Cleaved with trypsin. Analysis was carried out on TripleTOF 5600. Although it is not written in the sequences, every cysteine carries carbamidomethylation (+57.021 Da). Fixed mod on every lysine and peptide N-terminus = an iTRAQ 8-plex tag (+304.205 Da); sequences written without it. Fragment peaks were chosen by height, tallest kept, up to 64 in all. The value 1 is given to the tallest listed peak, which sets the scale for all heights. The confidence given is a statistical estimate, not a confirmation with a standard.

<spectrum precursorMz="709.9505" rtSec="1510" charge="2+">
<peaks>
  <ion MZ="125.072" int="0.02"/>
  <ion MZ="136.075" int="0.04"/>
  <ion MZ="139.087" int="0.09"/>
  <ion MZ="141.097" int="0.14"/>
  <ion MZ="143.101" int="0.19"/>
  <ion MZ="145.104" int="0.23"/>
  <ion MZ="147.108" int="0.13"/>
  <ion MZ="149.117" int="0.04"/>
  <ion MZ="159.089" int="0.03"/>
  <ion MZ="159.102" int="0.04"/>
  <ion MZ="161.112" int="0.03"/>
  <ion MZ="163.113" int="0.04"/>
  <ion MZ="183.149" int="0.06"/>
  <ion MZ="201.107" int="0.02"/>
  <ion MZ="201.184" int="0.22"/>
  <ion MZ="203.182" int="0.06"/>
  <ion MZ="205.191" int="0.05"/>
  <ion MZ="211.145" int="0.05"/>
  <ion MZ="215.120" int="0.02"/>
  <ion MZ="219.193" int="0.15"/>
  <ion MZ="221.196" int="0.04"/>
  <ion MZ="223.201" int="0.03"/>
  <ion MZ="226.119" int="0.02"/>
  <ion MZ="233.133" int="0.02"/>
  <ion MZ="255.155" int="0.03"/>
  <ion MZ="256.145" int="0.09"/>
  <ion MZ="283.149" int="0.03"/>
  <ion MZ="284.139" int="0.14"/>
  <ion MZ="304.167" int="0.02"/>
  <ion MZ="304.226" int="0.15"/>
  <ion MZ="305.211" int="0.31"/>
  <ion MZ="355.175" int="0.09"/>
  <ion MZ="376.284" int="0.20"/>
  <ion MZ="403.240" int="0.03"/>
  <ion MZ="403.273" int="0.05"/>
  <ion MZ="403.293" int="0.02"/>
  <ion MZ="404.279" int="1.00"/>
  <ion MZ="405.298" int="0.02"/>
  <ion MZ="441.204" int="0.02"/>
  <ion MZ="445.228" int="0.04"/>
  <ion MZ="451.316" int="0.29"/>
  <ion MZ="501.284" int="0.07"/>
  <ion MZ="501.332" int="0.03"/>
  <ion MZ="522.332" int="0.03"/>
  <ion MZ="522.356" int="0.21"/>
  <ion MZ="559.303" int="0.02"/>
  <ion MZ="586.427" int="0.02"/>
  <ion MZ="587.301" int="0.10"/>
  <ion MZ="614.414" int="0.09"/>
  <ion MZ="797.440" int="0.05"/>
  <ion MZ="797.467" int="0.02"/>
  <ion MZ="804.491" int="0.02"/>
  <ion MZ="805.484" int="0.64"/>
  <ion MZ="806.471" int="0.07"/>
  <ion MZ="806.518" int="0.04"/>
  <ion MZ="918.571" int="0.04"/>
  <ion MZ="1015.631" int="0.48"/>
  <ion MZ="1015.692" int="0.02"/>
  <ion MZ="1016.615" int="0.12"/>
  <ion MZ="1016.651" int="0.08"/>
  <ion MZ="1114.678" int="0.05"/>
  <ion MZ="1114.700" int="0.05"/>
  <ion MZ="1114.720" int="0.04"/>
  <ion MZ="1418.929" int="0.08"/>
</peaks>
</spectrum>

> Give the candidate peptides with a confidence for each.
VPIPWAK 0.95

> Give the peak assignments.
404.279 (b1), 805.484 (y4), 1015.631 (y6), 305.211 (intact tag), 451.316 (y1), 522.356 (y2), 376.284 (a1), 284.139 (internal PW), 614.414 (b3), 256.145 (internal PW-CO), 355.175 (internal PWA), 183.149 (internal PI-CO), 211.145 (internal PI), 918.571 (y5), 403.240 (y4++), 501.332 (b2), 159.089 (immonium W), 586.427 (a3)

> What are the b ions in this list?
b1, b2 and b3.

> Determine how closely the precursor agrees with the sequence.
The calculated m/z comes out at 709.9526, for an error of -3.0 ppm.

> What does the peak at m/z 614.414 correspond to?
The peak at m/z 614.414 is assigned to b3, which represents the first 3 residues (VPI), charge 1+.